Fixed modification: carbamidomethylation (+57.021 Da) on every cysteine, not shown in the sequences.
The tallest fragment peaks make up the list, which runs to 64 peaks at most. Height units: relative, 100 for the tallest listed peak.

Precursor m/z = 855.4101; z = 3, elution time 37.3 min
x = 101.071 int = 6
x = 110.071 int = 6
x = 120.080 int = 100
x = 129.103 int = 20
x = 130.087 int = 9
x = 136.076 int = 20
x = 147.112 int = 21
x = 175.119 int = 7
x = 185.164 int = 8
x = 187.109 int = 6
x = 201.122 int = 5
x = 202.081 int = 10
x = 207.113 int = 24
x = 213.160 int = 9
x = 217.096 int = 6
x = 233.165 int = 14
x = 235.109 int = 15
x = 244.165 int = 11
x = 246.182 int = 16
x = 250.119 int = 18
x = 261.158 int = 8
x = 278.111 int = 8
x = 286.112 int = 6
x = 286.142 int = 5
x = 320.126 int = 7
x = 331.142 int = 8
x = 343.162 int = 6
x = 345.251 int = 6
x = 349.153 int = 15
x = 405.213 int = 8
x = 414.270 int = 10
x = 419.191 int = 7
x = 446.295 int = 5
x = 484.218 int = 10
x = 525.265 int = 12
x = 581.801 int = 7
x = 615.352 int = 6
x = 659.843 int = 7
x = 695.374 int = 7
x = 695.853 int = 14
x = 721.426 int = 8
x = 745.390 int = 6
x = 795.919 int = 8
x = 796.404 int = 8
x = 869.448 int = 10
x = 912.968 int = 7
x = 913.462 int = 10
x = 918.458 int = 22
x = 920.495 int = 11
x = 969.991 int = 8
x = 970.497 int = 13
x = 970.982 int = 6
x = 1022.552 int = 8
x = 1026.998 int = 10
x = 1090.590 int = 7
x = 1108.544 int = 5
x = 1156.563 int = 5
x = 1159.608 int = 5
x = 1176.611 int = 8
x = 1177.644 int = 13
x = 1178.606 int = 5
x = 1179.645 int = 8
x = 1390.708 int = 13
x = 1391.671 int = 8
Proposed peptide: FSNYNNSFTVGSSHSVDQFTVVK 99%
Modifications: none
Molecular formula: C114H166N30O38
Monoisotopic mass: 2563.1979 Da
Bonds covered: 16 of 22
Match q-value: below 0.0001
Protein: Mitochondrial outer membrane protein porin 4 (VDAC4, Q9FKM2)
Protein's organism: Arabidopsis thaliana
Precursor neutral mass: 2563.208 Da
Peak identities:
* 120.080 = immonium F
* 207.113 = a2
* 147.112 = y1
* 129.103 = y1-18
* 136.076 = immonium Y
* 246.182 = y2
* 235.109 = b2
* 349.153 = b3
* 695.853 = y13^2
* 1390.708 = y13
* 970.497 = y18^2+i
* 913.462 = y17^2+i
* 1026.998 = y19^2
* 202.081 = internal-SN
* 869.448 = y16^2
* 130.087 = y1-17
* 795.919 = y15^2
* 331.142 = b3-18
* 721.426 = y6
* 1022.552 = y9
* 969.991 = y18^2
* 405.213 = internal-FTVG
* 912.968 = y17^2
* 343.162 = internal-VDQ
* 187.109 = internal-SV
* 745.390 = y14^2
* 110.071 = immonium H
* 217.096 = b2-18
* 345.251 = y3
* 101.071 = immonium Q
* 1108.544 = y20^2
* 1159.608 = y10
* 201.122 = internal-TV
* 446.295 = y4
* 1156.563 = y21-18^2

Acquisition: Sample source (organism): Arabidopsis thaliana. Recorded for this sample: strain: Col-0; material: seedling nuclei; time: 15-day-old seedlings; medium: MS medium with 1% sucrose; extract: nuclear protein extract. Digested with trypsin. Run on Q Exactive Plus.